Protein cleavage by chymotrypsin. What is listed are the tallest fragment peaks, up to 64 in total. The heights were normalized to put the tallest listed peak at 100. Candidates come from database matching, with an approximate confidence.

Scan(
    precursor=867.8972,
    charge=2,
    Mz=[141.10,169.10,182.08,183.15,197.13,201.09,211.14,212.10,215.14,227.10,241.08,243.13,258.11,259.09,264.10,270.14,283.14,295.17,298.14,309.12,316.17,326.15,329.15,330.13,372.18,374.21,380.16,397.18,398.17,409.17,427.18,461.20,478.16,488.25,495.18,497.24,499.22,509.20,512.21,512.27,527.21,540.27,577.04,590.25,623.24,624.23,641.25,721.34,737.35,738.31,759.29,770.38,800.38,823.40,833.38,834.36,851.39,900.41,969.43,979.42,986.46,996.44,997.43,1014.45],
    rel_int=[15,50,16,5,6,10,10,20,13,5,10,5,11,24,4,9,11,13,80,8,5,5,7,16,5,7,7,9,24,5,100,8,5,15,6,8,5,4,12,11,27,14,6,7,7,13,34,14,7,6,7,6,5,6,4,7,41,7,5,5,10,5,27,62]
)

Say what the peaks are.
y1+: 182.08
y2+: 295.17
y6+: 721.34
b2+: 212.10
b3+: 326.15
b4+: 397.18
b5+: 512.21
b6+: 641.25
b7+: 738.31
b8+: 851.39
b9+: 1014.45
b3-NH3+: 309.12
b4-NH3+: 380.16
b5-NH3+: 495.18
b6-H2O+: 623.24
b6-NH3+: 624.23
b8-H2O+: 833.38
b8-NH3+: 834.36
b9-H2O+: 996.44
b9-NH3+: 997.43
a8+: 823.40
a9+: 986.46
int. PNA: 283.14
int. PAE: 298.14
int. AEE: 330.13
int. EEI: 372.18
int. PLY: 374.21
int. PNAD: 398.17
int. PAEE: 427.18
int. YPAE: 461.20
int. PNADE: 527.21
int. PAEEI: 540.27

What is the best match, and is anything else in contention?
NPNADEPLYPAEEIY, 99%

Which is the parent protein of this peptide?
Probable methylcrotonoyl-CoA carboxylase beta chain, mitochondrial (mccc-2, P34385), residues 349 to 363.

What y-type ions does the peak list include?
y1, y2 and y6.